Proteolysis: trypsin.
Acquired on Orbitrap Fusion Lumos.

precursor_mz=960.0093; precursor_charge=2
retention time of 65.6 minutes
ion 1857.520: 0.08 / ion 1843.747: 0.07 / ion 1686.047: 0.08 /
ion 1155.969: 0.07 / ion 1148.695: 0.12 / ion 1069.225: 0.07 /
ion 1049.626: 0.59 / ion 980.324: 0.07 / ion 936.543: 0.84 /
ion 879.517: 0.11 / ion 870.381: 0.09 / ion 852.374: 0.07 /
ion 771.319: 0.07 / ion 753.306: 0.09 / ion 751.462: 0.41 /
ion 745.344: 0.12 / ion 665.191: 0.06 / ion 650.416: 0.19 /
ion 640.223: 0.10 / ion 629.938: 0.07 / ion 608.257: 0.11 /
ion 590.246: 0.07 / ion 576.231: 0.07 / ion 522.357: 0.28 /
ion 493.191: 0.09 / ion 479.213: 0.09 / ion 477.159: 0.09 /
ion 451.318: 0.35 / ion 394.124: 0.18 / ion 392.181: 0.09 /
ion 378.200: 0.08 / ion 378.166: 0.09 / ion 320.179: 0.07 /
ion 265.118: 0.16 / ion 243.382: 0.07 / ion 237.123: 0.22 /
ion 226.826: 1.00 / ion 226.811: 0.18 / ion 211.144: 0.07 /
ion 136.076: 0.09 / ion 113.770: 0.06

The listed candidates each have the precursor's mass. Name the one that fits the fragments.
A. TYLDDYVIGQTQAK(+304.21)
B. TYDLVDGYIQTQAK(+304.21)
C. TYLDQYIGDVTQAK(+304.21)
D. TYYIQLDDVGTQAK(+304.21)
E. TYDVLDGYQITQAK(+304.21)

Option A. The b and y ions that match come to 13 for A, 6 for B, 6 for C, 5 for D and 6 for E.

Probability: 0.99
Peak annotations:
136.08,imm(Y)
237.12,a2
265.12,b2
378.17,int DYV
378.20,b3
392.18,int YLD
394.12,int DDY
451.32,y1
493.19,int DDYV
522.36,y2
590.25,b5-H2O
608.26,b5
650.42,y3
751.46,y4
753.31,b6-H2O
771.32,b6
852.37,b7-H2O
870.38,b7
879.52,y5
936.54,y6
1049.63,y7
1148.70,y8